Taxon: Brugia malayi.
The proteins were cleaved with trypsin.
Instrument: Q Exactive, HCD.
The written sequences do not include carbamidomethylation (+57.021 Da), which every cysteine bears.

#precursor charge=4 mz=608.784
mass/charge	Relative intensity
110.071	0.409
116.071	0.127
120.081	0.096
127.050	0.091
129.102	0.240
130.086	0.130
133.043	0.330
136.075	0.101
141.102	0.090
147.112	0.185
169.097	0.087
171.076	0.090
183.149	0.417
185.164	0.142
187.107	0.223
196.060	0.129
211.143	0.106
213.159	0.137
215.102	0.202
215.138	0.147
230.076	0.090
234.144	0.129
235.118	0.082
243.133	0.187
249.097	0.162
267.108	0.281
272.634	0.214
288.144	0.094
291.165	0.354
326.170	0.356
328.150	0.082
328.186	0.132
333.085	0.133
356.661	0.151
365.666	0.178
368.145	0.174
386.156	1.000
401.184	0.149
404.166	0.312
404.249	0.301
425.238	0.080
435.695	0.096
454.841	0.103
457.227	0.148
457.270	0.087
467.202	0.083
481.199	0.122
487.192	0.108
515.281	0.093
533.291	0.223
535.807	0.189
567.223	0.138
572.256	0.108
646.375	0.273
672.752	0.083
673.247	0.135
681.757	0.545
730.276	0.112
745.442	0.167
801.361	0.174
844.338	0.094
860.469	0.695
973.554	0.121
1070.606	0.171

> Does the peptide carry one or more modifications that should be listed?
Modifications to report: none.

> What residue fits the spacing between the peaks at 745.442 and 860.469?
Subtraction gives 115.027, which matches the residue mass of aspartate (D) (115.027).

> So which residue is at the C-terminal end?
Lysine, K.

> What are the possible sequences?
{"HEHPATGACGDNDPIDVIEIGSK": "near certain, 99%"}

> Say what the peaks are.
Imm-H = 110.071; y_1-H2O = 129.102; y_1-NH3 = 130.086; Imm-C(cam) = 133.043; int(PA-CO) = 141.102; y_1 = 147.112; int(PA) = 169.097; int(PI-CO) = 183.149; int(VI-CO) = 185.164; int(DV-CO) = 187.107; int(PI) = 211.143; int(VI) = 213.159; int(DV) = 215.102; int(IE-CO) = 215.138; int(DN) = 230.076; y_2 = 234.144; int(HP) = 235.118; int(IE) = 243.133; b_2-H2O = 249.097; b_2 = 267.108; y_3 = 291.165; int(DPI) = 326.170; b_6-H2O++ = 328.150; int(IDV) = 328.186; int(CGD) = 333.085; b_7-H2O++ = 356.661; b_7++ = 365.666; b_3-H2O = 386.156; b_8++ = 401.184; b_3 = 404.166; y_4 = 404.249; int(PIDV) = 425.238; b_13+++ = 454.841; int(DVIE) = 457.227; b_9++ = 481.199; b_14+++ = 487.192; y_5-H2O = 515.281; y_5 = 533.291; y_10++ = 535.807; b_11++ = 567.223; b_5 = 572.256; y_6 = 646.375; b_13-H2O++ = 672.752; b_13-NH3++ = 673.247; b_13++ = 681.757; y_7 = 745.442; b_8 = 801.361; b_16++ = 844.338; y_8 = 860.469; y_9 = 973.554; y_10 = 1070.606

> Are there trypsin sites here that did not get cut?
Count: 0.